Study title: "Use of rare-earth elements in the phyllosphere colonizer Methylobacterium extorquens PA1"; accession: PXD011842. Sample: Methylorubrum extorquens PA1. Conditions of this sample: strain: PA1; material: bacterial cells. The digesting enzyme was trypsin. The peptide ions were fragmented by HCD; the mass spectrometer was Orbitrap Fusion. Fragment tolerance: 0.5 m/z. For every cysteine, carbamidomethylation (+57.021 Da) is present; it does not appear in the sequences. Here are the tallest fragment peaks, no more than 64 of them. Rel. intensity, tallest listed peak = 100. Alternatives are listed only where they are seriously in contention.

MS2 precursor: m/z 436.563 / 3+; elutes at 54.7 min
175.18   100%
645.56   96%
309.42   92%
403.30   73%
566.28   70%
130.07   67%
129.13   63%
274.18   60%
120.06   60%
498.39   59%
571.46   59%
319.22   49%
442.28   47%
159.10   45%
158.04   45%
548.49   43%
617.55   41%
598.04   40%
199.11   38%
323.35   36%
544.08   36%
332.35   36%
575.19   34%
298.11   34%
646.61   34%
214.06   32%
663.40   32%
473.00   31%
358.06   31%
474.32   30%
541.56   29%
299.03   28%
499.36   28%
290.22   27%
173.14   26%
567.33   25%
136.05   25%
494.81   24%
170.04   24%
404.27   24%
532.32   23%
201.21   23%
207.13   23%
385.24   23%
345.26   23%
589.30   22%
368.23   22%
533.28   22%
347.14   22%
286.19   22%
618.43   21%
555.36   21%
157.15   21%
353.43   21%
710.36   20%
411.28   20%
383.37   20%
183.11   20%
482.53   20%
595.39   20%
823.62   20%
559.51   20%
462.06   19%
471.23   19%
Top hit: LIRDFPEFDR
Conf.: 99%
Modifications: none
Chemical formula: C60H90N16O17
Share of listed intensity explained: 31%
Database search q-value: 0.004
Observed mass: 1306.667 Da
Stretches of unproven order: E7-F8
Peak identities:
120.06  immonium F
157.15  y1-H2O
175.18  y1
199.11  a2
290.22  y2
323.35  b5(2+)
332.35  y5(2+)
383.37  b3
498.39  b4
541.56  y8(2+)
566.28  y4
598.04  y9(2+)
645.56  b5
646.61  b5+i
663.40  y5